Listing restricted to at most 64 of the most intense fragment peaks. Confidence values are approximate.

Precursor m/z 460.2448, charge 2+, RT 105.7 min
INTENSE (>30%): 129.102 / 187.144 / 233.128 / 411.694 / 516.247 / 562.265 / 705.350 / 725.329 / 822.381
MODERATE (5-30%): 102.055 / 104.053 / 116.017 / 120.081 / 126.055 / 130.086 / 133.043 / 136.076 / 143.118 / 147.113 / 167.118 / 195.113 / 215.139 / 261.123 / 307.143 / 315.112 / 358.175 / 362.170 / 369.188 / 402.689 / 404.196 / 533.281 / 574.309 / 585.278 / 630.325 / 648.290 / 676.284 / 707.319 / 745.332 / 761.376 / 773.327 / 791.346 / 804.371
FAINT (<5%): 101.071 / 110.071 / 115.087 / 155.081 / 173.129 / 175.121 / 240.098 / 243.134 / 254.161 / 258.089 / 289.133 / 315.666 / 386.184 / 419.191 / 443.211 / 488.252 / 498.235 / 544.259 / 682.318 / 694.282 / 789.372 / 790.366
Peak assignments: {"104.053": "imm(M)", "175.121": "y1", "187.144": "a2", "215.139": "b2", "574.309": "y5", "705.350": "y6"}
Best hit: TLMGWGVR (confidence 0.90)
PTMs: none; Theoretical neutral mass: 918.4746 Da; Precursor mass error: +0.5 ppm; Intensity explained: 13%; Protein match: Ubiquitin-like modifier-activating enzyme ATG7 (ATG7, O95352); Protein positions: 373-380; Measured neutral mass: 918.475 Da; Order not shown by the fragments: T1-L2, G4-V7

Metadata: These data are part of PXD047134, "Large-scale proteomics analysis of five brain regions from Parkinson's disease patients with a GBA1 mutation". The sample was taken from Homo sapiens. Experimental condition: material: brain tissue; clinical group: idiopathic Parkinson's disease. The proteins underwent trypsin digestion. Peptides were fragmented with HCD and the spectra were recorded on Q Exactive HF.